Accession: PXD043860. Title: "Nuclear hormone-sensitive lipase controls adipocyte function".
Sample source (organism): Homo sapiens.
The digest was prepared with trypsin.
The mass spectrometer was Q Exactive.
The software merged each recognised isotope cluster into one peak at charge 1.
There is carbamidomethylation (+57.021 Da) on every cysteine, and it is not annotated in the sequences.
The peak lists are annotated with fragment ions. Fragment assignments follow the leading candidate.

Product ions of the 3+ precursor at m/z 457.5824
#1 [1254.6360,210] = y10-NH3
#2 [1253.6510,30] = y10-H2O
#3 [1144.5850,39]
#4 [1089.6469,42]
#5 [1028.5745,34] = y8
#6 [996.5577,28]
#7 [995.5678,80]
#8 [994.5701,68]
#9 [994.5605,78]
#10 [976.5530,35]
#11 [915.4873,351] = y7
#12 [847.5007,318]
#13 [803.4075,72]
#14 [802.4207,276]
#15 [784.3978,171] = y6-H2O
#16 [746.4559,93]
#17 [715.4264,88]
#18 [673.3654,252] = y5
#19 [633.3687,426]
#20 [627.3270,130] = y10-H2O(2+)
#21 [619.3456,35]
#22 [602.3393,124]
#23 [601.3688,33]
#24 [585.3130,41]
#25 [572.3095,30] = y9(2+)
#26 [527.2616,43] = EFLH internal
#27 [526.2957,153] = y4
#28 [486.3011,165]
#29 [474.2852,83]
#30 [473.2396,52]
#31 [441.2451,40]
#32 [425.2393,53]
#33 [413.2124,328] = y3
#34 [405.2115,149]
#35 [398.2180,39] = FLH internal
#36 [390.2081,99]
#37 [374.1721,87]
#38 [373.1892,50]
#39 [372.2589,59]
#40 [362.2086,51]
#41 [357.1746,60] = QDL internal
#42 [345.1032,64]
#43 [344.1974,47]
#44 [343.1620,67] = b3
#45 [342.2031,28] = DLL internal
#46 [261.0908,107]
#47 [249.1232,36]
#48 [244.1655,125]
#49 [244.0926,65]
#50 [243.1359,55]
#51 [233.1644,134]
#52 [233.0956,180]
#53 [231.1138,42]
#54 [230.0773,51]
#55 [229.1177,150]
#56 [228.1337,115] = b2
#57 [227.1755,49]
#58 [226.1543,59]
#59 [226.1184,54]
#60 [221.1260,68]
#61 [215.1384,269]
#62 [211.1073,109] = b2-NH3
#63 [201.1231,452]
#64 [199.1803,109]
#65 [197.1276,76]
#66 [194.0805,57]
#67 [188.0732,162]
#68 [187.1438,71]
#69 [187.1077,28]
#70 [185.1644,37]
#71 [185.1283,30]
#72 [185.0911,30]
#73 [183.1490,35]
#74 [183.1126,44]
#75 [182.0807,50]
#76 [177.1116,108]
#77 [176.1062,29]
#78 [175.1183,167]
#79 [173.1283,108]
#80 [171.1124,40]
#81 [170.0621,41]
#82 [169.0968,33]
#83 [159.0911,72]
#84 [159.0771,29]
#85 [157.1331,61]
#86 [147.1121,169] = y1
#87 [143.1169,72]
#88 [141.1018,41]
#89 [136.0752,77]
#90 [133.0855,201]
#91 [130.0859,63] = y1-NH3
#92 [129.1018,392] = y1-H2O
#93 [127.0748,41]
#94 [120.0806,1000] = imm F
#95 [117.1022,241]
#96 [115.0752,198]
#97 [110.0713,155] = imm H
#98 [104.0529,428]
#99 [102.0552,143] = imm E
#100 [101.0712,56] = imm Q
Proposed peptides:
  VQDLLEFLHEK, probability 99%
PTMs: none
Theoretical neutral mass: 1369.7242 Da
Matched intensity: 36%
Backbone bonds with an ion: 7 of 10
From protein: Triple functional domain protein (TRIO, O75962)
Precursor neutral mass: 1369.725 Da